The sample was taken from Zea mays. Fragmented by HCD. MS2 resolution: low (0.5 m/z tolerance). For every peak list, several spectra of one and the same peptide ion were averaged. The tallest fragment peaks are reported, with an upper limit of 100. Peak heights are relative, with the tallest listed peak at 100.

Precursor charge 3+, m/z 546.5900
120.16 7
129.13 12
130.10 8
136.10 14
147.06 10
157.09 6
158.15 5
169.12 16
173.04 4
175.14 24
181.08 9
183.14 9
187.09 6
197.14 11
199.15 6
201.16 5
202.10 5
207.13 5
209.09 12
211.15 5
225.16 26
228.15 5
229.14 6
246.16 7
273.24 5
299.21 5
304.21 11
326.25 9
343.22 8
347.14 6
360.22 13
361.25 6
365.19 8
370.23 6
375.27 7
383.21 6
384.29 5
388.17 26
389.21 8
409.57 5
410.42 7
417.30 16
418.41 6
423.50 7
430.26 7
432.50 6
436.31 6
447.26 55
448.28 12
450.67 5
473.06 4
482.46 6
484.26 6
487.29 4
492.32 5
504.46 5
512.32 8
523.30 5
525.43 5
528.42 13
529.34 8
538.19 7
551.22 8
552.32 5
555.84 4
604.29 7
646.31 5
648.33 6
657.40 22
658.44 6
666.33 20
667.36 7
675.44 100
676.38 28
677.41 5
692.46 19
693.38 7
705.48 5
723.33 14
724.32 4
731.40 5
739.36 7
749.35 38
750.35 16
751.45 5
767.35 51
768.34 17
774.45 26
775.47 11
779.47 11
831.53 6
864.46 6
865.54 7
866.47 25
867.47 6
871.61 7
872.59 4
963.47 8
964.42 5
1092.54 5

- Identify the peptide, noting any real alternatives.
  SHYYDTPVEVSNAR (99%)

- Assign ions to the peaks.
  136.10 immonium Y
175.14 y1
197.14 a2
207.13 b2-H2O
225.16 b2
228.15 y2-H2O
229.14 y2-NH3
246.16 y2
343.22 y3-NH3
360.22 y3
370.23 b3-H2O
388.17 b3
389.21 b3 M+1
430.26 y4-NH3
436.31 y8(2+)
447.26 y4
448.28 y4 M+1
551.22 b4
657.40 y6-H2O
666.33 b5
667.36 b5 M+1
675.44 y6
676.38 y6 M+1
723.33 b13-H2O(2+)
749.35 b6-H2O
750.35 b6-H2O M+1
767.35 b6
768.34 b6 M+1
774.45 y7
775.47 y7 M+1
864.46 b7
871.61 y8
872.59 y8 M+1
963.47 b8
964.42 b8 M+1
1092.54 b9

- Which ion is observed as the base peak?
  At m/z 675.44 the ion is y6, which denotes the last 6 residues (EVSNAR), charge 1+.

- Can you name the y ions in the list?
  y1, y2, y3, y4, y6, y7 and y8.